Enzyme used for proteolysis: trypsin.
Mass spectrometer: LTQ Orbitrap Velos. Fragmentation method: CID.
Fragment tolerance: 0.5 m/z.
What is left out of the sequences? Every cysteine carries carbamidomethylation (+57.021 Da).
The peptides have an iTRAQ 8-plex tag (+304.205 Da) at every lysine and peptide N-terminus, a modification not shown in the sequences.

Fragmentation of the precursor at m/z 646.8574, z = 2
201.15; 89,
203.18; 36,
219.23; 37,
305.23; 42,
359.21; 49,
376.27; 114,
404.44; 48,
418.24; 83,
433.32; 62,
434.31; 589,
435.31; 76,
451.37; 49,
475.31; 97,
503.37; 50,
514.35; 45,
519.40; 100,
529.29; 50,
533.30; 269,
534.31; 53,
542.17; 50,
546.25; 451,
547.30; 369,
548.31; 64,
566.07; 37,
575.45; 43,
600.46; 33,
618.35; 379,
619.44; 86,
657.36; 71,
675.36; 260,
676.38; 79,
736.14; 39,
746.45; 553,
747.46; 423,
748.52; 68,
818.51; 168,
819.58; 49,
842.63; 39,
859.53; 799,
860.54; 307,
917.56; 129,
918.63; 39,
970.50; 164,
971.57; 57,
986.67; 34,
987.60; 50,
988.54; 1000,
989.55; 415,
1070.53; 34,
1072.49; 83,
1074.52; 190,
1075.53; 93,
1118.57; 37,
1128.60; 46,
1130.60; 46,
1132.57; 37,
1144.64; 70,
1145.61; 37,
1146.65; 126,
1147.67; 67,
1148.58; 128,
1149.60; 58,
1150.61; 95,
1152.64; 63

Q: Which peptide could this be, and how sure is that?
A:
1) ELAEAVSGGR (0.99)

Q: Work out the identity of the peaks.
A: 359.21 y4-NH3+; 376.27 y4+; 434.31 b1+; 435.31 b1+ M+1; 475.31 y5+; 519.40 a2+; 546.25 y6+; 600.46 b3-H2O+; 618.35 b3+; 619.44 b3+ M+1; 657.36 y7-H2O+; 675.36 y7+; 676.38 y7+ M+1; 746.45 y8+; 818.51 b5+; 819.58 b5+ M+1; 859.53 y9+; 860.54 y9+ M+1; 917.56 b6+; 918.63 b6+ M+1; 986.67 b7-H2O+; 1118.57 b9+

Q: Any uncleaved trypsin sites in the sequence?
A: Count: 0.

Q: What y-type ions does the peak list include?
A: y4, y5, y6, y7, y8 and y9.